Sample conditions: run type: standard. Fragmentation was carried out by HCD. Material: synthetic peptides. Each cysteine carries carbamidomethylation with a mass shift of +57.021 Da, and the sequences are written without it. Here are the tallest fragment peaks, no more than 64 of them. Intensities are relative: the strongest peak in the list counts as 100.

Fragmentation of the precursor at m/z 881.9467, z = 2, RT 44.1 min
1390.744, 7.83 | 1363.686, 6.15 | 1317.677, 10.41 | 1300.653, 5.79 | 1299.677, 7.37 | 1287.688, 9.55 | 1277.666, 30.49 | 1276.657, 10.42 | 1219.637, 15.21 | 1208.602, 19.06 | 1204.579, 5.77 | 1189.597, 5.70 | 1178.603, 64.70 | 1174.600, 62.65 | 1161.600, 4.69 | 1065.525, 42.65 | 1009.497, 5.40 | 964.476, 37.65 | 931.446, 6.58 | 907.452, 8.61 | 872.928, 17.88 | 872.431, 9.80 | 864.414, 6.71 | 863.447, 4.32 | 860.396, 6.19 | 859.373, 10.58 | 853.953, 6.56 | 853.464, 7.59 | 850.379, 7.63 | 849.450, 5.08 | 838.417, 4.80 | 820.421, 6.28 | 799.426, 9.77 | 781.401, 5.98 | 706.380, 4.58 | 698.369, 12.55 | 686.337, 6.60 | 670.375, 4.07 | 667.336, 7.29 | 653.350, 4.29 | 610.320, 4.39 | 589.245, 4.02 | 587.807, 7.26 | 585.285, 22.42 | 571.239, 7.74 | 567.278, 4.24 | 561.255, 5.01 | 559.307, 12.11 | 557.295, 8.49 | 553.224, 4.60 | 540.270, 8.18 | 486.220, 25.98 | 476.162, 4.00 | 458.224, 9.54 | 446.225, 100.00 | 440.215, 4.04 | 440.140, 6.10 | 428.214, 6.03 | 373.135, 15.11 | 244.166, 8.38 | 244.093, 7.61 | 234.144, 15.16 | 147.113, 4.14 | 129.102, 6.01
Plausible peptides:
1. GGEELVLTGSNFLPDSK - almost certain
Elemental formula: C77H123N19O28; Theoretical neutral mass: 1761.8785 Da; Matched intensity: 64%; Precursor neutral mass: 1761.879 Da
Matched peaks: 446.23 y4, 1178.60 y11, 1065.53 y10, 964.48 y9, 1277.67 y12, 486.22 b5, 585.29 b6, 872.93 p-H2O++, 234.14 y2, 373.14 b4, 698.37 b7, 559.31 y5, 1317.68 b13, 799.43 b8, 458.22 a5, 907.45 y8, 557.30 a6, 1390.74 y13, 244.09 b3, 1299.68 b13-H2O, 820.42 y7, 428.21 y4-H2O, 129.10 y1-H2O, 781.40 b8-H2O, 1300.65 b13-NH3, 1204.58 b12, 838.42 b9-H2O, 706.38 y6, 567.28 b6-H2O, 147.11 y1, 670.38 a7